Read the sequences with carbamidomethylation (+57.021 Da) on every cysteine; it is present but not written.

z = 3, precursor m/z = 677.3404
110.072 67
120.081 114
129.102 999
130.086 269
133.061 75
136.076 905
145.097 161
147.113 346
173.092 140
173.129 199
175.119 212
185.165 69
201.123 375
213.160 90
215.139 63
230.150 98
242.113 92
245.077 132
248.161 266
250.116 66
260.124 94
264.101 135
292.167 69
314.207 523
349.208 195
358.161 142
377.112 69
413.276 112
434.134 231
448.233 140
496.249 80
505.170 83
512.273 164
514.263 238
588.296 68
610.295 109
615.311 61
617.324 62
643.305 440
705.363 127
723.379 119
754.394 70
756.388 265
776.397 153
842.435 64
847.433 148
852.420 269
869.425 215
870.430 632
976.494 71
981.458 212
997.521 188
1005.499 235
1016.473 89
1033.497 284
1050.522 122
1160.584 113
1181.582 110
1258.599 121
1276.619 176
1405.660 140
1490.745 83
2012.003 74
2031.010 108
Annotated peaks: 129.102 is y1-H2O, 136.076 is immonium Y, 870.430 is b7, 643.305 is b5, 147.113 is y1, 1033.497 is b8, 130.086 is y1-NH3, 852.420 is b7-H2O, 248.161 is y2, 756.388 is b6, 514.263 is b4, 1005.499 is a8, 869.425 is y7, 349.208 is y3, 997.521 is y8, 1276.619 is b10, 512.273 is y4, 358.161 is internal-LDE, 1405.660 is b11, 245.077 is internal-DE, 1258.599 is b10-H2O, 1160.584 is y9, 230.150 is y2-H2O, 1016.473 is b8-NH3, 496.249 is b4-H2O, 754.394 is y6, 292.167 is internal-YK, 842.435 is a7, 615.311 is a5
Assignment: ERLDELNYKDEIYTTK (prob. 99%)
Molecular formula: C89H140N22O32
Cleavages seen: 12 of 15
Neutral mass: 2028.999 Da
Order taken from the database: E1-D4

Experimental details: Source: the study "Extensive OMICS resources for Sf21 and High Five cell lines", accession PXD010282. Organisms in this study: Spodoptera frugiperda and Trichoplusia ni. Experimental condition: strain: Sf21; material: cells; extract: tryptic peptides, high pH reversed-phase prefractionated; method: MaxQuant Andromeda peak list, HCD FTMS. The enzyme used for digestion was trypsin. Multiply charged fragments may be listed at their singly charged m/z, since the data were charge-deconvoluted.